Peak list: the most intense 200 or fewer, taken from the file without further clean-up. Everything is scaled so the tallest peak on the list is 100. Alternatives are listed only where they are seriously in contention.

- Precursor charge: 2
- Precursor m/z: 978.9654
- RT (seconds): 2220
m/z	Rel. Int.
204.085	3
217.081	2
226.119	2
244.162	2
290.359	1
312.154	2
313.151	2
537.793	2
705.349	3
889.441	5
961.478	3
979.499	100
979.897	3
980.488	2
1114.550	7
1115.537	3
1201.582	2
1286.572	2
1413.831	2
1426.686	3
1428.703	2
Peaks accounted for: 244.16 y2, 705.35 y6, 889.44 y8, 1114.55 y10, 1201.58 y11, 1426.69 y13, 217.08 b2, 312.15 b3-H2O, 226.12 int(PQ), 313.15 int(PQS)
Interpretation: DTLSNPQSPQPSPYNSPK [0.90]
Modified residues: none
Elemental formula: C84H129N23O31
Calculated mass: 1955.9225 Da
Mass error: -3.2 ppm
Cleavages seen: 7 of 17
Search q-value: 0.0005
From protein: E3 ubiquitin-protein ligase NEDD4-like (NEDD4L, Q96PU5)
Neutral mass: 1955.916 Da
Stretches of unproven order: D1-T2, L3-N5, P6-Q7, P9-Q10, P11-S12, P13-S16, P17-K18

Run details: Organism of origin: Homo sapiens. Recorded for this sample: material: retinal pigment epithelium, organelle-enriched fraction; clinical group: no AMD (Minnesota Grading System stage 1). The protease here was trypsin. Which instrument? Orbitrap Fusion Lumos.